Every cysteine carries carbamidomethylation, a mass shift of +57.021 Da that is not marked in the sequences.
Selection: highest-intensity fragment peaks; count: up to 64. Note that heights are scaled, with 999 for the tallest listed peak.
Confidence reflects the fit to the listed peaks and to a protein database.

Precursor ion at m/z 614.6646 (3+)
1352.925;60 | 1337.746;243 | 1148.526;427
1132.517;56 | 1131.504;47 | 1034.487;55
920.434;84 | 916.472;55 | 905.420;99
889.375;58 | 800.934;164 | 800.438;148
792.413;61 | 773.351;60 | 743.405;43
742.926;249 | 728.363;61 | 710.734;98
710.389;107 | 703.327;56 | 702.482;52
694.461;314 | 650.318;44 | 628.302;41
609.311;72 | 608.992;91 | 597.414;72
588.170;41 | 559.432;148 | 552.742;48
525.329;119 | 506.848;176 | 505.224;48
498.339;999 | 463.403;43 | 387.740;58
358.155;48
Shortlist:
1. [Acetyl]-SLDFSKAENNPVPLIR, probability 0.99
Monoisotopic mass: 1840.9683 Da
Precursor error: +2.0 ppm
Explained intensity: 67%
Cleavages seen: 8 of 15
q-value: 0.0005
From protein: DUF4833 domain-containing protein (P43SY_008715, A0AAD5LNB5)
Fragment ions:
  358.155 b3
  498.339 y4
  505.224 b4
  597.414 y5
  608.992 p-17(3+)
  694.461 y6
  703.327 b6-17
  742.926 y13(2+)
  800.438 y14(2+)
  800.934 y14(2+) iso1
  920.434 b8
  1034.487 b9
  1131.504 b10-17
  1132.517 b10-17 iso1
  1148.526 b10
  1337.746 y12

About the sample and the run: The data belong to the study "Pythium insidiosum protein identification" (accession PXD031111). The sample was obtained from Pythium sp. PV So7. Sample conditions: strain: Pi-S; material: cell-free culture filtrate; medium: Sabouraud dextrose broth; time: 7 days; treatment: 37 °C (body temperature). The peptides come from proteins digested with trypsin. Mass spectrometer used: Bruker Daltonics micrOTOF series.